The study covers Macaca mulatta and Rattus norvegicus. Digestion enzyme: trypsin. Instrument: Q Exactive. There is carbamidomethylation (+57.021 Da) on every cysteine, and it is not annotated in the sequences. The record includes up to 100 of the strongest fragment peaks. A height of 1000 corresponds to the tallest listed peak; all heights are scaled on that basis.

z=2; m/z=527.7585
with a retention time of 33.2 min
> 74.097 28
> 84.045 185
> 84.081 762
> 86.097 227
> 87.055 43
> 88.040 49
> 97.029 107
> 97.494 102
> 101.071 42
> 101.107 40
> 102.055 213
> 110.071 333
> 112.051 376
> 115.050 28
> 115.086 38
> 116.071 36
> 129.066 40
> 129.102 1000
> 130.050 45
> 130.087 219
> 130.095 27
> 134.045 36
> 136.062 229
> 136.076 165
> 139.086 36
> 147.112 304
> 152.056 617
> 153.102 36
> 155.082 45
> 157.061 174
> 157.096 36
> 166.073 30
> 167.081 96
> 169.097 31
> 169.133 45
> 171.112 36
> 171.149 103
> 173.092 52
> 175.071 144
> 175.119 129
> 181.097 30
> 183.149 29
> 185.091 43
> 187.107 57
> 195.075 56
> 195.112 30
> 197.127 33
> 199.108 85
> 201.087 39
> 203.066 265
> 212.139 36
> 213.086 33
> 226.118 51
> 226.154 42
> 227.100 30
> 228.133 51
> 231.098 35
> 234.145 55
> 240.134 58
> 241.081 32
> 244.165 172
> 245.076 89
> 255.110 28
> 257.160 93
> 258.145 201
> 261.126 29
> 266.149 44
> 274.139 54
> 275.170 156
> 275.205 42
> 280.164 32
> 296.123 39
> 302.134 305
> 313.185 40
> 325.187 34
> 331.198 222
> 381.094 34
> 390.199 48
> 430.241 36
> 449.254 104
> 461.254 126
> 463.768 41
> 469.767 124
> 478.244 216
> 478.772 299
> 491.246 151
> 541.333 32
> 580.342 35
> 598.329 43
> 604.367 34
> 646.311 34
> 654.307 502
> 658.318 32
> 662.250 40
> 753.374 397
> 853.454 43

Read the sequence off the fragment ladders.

The 2+ precursor at m/z 527.7585 corresponds to a neutral mass of 1053.502 Da.

y ions: C-terminus first, starting mass water plus a proton (19.018):
y1 147.112: +128.094 = K
y2 275.170: +128.058 = Q
y3 390.199: +115.029 = D
y4 491.246: +101.047 = T
y5 654.307: +163.061 = Y
y6 753.374: +99.067 = V
Delta mass, final y ion to intact peptide (MH+): 301.14 = a gap (residues unknown)

b-ion series, N-terminus onward, starting at 1.007 (a proton):
b2 203.066: +202.059 = tentatively A + M, or D + S, order unknown
b3 302.134: +99.068 = V

Result: {202.059}VVYTDQK, incomplete where a mass is shown.

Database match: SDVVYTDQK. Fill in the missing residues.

202.059 Da is SD, whose residues add up to 202.059.
The peptide's calculated mass is 1053.498 Da.

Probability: 0.99
Peaks accounted for: 147.112 [y1] | 275.170 [y2] | 390.199 [y3] | 491.246 [y4] | 654.307 [y5] | 753.374 [y6] | 203.066 [b2] | 302.134 [b3] | 129.102 [y1-H2O] | 130.087 [y1-NH3] | 257.160 [y2-H2O] | 258.145 [y2-NH3] | 175.071 [a2] | 274.139 [a3] | 84.045 [imm(Q-NH3)] | 84.081 [imm(K-NH3)] | 88.040 [imm(D)] | 101.071 [imm(Q)] | 101.107 [imm(K)] | 136.076 [imm(Y)]